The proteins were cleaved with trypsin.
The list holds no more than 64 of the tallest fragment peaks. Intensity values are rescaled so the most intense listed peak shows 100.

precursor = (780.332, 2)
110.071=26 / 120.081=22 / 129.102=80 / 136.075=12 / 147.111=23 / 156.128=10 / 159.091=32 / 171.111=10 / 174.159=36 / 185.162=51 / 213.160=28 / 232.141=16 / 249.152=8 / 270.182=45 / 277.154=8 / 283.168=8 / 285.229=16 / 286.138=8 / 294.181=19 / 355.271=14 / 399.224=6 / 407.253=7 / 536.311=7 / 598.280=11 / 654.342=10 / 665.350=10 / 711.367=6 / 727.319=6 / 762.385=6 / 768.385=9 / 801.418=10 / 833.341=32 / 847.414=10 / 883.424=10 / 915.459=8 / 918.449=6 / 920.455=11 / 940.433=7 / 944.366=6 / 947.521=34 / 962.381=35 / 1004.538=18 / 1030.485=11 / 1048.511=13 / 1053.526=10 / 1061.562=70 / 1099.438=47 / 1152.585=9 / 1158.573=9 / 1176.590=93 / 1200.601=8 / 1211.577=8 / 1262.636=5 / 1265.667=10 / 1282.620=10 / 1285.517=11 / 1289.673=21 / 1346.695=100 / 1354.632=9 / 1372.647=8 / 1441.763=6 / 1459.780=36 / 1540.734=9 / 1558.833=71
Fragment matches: y(2) 232.141, y(8) 833.341, y(9) 962.381, y(10) 1099.438, y(11) 1285.517, b(4) 598.280, b(5) 727.319, y(9)-H2O 944.366, Imm-H 110.071, Imm-F 120.081, Imm-W 159.091
Interpretation: [Formyl]-VFWHEGENGEDGR 25%
Measured neutral mass: 1558.649 Da